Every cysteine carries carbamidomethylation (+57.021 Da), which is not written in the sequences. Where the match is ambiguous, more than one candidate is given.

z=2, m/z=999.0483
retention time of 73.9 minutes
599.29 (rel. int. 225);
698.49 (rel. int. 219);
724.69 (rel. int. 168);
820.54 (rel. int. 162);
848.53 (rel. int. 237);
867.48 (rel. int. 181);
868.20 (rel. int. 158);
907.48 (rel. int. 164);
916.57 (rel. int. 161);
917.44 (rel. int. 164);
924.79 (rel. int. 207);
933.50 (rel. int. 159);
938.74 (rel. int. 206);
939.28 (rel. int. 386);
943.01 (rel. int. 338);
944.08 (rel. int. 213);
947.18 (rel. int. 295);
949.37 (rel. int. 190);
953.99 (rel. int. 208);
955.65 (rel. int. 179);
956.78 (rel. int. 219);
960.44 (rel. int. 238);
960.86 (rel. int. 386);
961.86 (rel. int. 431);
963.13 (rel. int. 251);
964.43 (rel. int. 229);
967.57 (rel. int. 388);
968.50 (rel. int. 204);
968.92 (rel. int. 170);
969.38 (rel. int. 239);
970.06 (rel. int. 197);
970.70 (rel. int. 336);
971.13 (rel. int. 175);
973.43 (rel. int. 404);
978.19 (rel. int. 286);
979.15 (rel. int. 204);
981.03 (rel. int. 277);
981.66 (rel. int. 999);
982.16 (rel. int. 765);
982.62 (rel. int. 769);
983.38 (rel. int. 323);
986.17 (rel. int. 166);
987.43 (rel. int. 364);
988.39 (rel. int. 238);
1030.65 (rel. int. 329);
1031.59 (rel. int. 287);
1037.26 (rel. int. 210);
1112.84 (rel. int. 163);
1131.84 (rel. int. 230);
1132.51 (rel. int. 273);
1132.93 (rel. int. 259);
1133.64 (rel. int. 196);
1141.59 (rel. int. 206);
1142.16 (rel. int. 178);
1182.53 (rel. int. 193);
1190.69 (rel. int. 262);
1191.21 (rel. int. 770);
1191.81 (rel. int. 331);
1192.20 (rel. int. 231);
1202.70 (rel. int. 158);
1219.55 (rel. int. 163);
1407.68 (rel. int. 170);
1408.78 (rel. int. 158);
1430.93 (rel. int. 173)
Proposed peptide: unidentified
Measured neutral mass: 1996.082 Da

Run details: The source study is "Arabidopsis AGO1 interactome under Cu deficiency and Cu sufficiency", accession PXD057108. The sample was prepared from Arabidopsis thaliana. Sample details: strain: Col-0; material: seedlings; time: 12 days growth; extract: Strep-Tactin affinity purification of TST-AGO1 complexes. The protein sample was treated with trypsin for digestion. For these measurements the instrument was Orbitrap Fusion and fragmentation was done by CID. The fragment scans are low resolution (about ±0.5 m/z).